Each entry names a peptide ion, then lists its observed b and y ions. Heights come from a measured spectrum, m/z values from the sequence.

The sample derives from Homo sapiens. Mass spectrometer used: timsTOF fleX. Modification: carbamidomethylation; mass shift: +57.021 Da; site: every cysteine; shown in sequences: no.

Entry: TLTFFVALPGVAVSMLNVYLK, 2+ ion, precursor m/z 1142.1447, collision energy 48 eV
893.513  24 = b8; 967.528  100 = y8; 990.566  57 = b9;
1047.587  69 = b10; 1066.597  20 = y9; 1137.634  86 = y10

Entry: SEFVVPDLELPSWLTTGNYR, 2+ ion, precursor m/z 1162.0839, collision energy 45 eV
887.451  79 = b8; 1010.505  79 = y8; 1016.494  100 = b9;
1129.578  82 = b10; 1194.590  92 = y10

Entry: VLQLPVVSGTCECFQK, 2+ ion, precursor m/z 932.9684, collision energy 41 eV
749.492  20 = b7; 836.524  20 = b8; 871.344  5 = y6;
893.545  24 = b9; 972.391  27 = y7; 994.593  39 = b10;
1029.413  100 = y8; 1116.445  33 = y9; 1215.513  55 = y10;
1411.634  10 = y12

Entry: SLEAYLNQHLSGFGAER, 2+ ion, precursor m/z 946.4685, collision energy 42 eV
579.289  100 = y5; 919.452  47 = b8; 973.485  83 = y9;
1056.511  78 = b9; 1101.544  42 = y10